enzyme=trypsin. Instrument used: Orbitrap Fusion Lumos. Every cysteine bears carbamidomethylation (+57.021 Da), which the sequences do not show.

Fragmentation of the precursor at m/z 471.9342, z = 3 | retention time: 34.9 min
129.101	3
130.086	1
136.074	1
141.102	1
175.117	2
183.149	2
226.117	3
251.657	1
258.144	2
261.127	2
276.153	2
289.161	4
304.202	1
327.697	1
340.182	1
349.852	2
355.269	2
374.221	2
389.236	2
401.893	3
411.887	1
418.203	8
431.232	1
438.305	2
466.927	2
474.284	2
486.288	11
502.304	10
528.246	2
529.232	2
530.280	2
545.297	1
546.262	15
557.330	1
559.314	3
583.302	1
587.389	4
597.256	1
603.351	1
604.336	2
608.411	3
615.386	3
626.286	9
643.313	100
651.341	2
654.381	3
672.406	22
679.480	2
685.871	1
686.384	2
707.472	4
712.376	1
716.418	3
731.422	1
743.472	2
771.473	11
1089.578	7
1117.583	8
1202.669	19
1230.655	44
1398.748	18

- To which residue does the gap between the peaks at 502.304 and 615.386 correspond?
  Gap of 113.082 observed, consistent with residue mass 113.084 for leucine or isoleucine (L/I).

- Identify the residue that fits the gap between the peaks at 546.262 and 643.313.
  The separation is 97.051, consistent with proline (P) at residue mass 97.053.

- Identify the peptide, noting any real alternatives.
  KLLM(ox)IGVPQENR
Confidence: 0.99

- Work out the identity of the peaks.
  {"y1": 175.117, "internal-PQ": 226.117, "b4^2": 251.657, "internal-LM(ox)": 261.127, "y2": 289.161, "b3": 355.269, "y3": 418.203, "internal-LM(ox)IG": 431.232, "b4-CH4SO": 438.305, "b4": 502.304, "y4-H2O": 528.246, "y4-NH3": 529.232, "y4": 546.262, "a5": 587.389, "b6-CH4SO": 608.411, "b5": 615.386, "y5-NH3": 626.286, "y5": 643.313, "b6": 672.406, "b7": 771.473}